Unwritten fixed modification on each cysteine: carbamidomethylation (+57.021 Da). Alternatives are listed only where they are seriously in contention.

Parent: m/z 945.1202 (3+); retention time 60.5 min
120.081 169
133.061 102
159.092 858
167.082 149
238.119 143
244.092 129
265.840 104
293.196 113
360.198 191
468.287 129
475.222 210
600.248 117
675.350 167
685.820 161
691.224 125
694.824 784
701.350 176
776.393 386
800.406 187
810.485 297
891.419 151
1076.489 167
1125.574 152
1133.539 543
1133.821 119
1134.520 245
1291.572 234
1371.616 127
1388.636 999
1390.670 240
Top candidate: AGGSSVEIVVSESGWPSAGGQDTSIDNAR, 90%
Modified residues: none
Molecular formula: C117H185N35O47
Theoretical neutral mass: 2832.3162 Da
Backbone bonds with an ion: 11 of 28
Protein: Glucan endo-1,3-beta-glucosidase, acidic-like (OLEA9_A066957, A0A8S0T8E1)
Assigned peaks:
159.09: immonium W
238.12: y4++
244.09: int(QD)
360.20: y3
475.22: y4
675.35: y6
685.82: y14-H2O++
694.82: y14++
701.35: b8
776.39: y7
800.41: b9
891.42: y8
1076.49: y10
1133.54: y11
1291.57: y13
1371.62: y14-NH3
1388.64: y14

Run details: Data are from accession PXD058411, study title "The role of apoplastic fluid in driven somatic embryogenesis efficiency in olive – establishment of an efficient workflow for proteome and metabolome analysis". Biological source: Olea europaea subsp. europaea. Sample details: strain: cultivar Galega vulgar, embryogenic line; material: conditioned culture medium (secretome). For digestion, trypsin was used. Mass spectrometer used: Orbitrap Exploris 240.